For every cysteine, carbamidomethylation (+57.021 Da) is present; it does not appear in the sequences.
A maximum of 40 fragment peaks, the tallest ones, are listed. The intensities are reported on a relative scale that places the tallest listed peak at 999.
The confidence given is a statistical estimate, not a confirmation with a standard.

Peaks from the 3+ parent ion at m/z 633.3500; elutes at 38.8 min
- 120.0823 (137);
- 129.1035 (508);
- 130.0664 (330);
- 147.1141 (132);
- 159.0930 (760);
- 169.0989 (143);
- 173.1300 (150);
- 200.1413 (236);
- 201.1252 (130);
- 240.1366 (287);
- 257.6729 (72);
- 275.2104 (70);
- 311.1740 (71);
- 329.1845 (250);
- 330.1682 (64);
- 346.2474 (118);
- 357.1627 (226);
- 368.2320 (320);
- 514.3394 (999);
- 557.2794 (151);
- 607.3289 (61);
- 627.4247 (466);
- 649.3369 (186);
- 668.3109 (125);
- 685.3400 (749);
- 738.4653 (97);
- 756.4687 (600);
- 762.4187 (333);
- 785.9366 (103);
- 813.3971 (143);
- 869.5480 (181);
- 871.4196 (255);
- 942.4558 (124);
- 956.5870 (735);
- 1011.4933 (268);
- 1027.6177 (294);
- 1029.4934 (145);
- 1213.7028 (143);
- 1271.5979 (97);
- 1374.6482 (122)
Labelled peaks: y5 = 514.3394, Imm-W = 159.0930, b6 = 685.3400, y9 = 956.5870, y7 = 756.4687, y1-H2O = 129.1035, y6 = 627.4247, int(PAAK) = 368.2320, y10 = 1027.6177, int(PAA) = 240.1366, b7 = 871.4196, b3 = 329.1845, b2 = 200.1413, int(PMQ) = 357.1627, y8 = 869.5480, b5 = 557.2794, int(SL-CO) = 173.1300, b9 = 1029.4934, y11 = 1213.7028, int(PA) = 169.0989, y1 = 147.1141, int(SL) = 201.1252, b6-NH3 = 668.3109, b8 = 942.4558, y3 = 346.2474, y5(2+) = 257.6729, b3-H2O = 311.1740, y2 = 275.2104, int(SLE) = 330.1682
Peptide: KAEPMQWASLELPAAKK (99%)
Formula: C86H140N22O24S
Calculated mass: 1897.0132 Da
Cleavages seen: 13 of 16
Precursor neutral mass: 1897.028 Da
Order not shown by the fragments: K1-A2, P4-M5, P13-A14

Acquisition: organism=Homo sapiens. Proteins were proteolysed with trypsin. Fragmentation technique: HCD.